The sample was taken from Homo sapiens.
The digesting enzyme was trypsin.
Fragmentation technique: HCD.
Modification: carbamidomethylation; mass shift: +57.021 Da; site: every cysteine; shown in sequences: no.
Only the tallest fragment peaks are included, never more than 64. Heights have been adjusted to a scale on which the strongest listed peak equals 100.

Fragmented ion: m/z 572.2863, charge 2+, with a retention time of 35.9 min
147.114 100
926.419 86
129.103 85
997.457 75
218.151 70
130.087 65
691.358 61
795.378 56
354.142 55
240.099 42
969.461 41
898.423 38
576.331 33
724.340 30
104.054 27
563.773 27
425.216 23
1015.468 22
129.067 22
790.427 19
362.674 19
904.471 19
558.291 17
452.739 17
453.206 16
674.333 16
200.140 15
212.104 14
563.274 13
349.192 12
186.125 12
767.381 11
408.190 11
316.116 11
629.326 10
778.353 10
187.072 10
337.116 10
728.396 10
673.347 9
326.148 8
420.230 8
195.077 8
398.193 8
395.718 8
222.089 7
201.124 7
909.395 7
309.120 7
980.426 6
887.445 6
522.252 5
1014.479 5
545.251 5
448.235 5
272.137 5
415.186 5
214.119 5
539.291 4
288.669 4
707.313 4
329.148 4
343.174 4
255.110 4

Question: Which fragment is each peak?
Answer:
147.114 y1
218.151 y2
349.192 y3
420.230 y4
576.331 y5
288.669 y5(2+)
691.358 y6
790.427 y7
395.718 y7(2+)
904.471 y8
452.739 y8(2+)
240.099 b2
354.142 b3
453.206 b4
724.340 b6
362.674 b6(2+)
795.378 b7
398.193 b7(2+)
926.419 b8
997.457 b9
129.103 y1-18
130.087 y1-17
200.140 y2-18
201.124 y2-17
673.347 y6-18
674.333 y6-17
887.445 y8-17
222.089 b2-18
337.116 b3-17
707.313 b6-17
778.353 b7-17
909.395 b8-17
980.426 b9-17
212.104 a2
326.148 a3
425.216 a4
767.381 a7
898.423 a8
969.461 a9
563.274 parent-18(2+)
563.773 parent-17(2+)
186.125 int. NV-28
214.119 int. NV
272.137 int. DR
329.148 int. NVD
343.174 int. DRA
104.054 imm. M

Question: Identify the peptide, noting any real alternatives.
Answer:
1. (pyro)-QQNVDRAMAK - 99%